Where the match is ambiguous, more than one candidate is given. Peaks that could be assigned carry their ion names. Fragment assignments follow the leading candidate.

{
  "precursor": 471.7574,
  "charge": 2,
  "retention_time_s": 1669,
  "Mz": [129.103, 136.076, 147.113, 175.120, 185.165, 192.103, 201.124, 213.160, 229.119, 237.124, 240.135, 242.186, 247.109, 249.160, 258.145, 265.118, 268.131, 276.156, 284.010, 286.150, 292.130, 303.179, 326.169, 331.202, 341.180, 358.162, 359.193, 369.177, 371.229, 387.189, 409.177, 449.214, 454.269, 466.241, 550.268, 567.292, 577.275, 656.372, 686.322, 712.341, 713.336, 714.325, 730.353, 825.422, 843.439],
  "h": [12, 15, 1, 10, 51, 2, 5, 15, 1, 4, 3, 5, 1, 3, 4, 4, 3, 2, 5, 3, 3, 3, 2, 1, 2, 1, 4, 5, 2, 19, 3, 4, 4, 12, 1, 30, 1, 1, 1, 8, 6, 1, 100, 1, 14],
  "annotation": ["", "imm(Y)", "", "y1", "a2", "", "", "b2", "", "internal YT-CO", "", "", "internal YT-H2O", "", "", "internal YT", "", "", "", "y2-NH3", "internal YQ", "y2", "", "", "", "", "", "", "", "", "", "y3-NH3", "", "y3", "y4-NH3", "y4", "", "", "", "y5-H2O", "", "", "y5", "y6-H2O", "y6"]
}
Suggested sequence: VLYTYQR [0.99]
Chemical formula: C44H67N11O12
Share of listed intensity explained: 74%
Order taken from the database: none

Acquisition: The sample under study is from Homo sapiens. Frag. method: HCD.